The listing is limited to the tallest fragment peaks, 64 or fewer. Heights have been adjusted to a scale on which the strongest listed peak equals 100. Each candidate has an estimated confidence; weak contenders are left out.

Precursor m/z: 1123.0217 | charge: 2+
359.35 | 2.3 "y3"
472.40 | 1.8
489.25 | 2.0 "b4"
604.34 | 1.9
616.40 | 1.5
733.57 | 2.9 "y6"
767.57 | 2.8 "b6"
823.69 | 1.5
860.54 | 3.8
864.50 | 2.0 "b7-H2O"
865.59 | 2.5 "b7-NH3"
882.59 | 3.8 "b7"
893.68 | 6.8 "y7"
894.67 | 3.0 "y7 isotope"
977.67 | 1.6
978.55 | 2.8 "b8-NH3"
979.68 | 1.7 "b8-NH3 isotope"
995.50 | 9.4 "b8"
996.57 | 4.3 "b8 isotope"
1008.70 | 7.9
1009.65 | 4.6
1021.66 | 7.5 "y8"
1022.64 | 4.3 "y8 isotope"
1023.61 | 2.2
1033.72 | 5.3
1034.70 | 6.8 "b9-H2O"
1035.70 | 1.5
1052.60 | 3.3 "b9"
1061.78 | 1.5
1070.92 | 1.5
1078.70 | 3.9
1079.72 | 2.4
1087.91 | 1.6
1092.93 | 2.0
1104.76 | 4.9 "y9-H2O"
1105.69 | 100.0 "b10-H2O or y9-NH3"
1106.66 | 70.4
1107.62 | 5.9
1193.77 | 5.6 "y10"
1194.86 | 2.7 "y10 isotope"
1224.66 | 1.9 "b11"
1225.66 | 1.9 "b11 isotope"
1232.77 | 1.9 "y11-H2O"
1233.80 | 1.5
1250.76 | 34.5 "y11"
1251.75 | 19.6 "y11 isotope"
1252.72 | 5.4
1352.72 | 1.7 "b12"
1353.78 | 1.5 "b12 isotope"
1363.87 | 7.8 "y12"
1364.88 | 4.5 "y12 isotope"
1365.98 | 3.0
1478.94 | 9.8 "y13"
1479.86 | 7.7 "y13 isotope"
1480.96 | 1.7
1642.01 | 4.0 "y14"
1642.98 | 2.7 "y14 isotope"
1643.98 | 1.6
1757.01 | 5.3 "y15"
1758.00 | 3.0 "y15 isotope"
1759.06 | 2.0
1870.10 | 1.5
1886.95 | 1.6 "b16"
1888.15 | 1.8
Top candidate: TC[+71.0371]NVDYDIGATQC[+57.0215]NFILAR 70%

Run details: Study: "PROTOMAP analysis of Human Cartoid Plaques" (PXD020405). The origin of the sample is Homo sapiens. Conditions of this sample: material: carotid atherosclerotic plaque tissue; clinical group: carotid atherosclerosis; method: SDS-PAGE in-gel tryptic digest, label-free LC-MS/MS; fraction: gel band 9. Protease: trypsin. Dissociation method: CID. Fragments were measured at unit resolution, so match them within 0.5 m/z.